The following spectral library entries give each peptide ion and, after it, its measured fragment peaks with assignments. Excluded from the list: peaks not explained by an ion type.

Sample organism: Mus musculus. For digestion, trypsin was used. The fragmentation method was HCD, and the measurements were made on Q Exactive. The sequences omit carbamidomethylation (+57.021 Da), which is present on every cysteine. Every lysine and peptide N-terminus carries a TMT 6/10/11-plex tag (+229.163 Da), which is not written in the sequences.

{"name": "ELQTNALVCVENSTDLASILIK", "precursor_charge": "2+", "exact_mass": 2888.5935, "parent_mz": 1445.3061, "ms2": {"101.072": [3, "Q immonium"],"201.124": [7, "internal SI"],"216.098": [4, "internal TN"],"230.171": [100, "intact tag"],"232.112": [8, "internal VC-CO"],"260.107": [3, "internal VC"],"287.135": [3, "internal TNA"],"331.218": [30, "a1"],"359.213": [78, "b1"],"359.249": [3, "y1-NH3"],"376.276": [90, "y1"],"389.149": [5, "internal CVE"],"444.302": [15, "a2"],"472.297": [45, "b2"],"489.359": [34, "y2"],"572.359": [12, "a3"],"600.355": [44, "b3"],"602.445": [36, "y3"],"673.410": [3, "a4"],"683.391": [6, "b4-H2O"],"701.404": [17, "b4"],"715.527": [9, "y4"],"787.450": [7, "a5"],"797.432": [5, "b5-H2O"],"802.561": [14, "y5"],"815.446": [39, "b5"],"858.488": [10, "a6"],"869.461": [2, "b6-NH3"],"873.597": [8, "y6"],"886.484": [55, "b6"],"971.570": [7, "a7"],"981.552": [2, "b7-H2O"],"986.682": [11, "y7"],"999.568": [40, "b7"],"1098.635": [22, "b8"],"1258.674": [5, "b9"],"1357.729": [2, "b10"]}}
How sure: 99%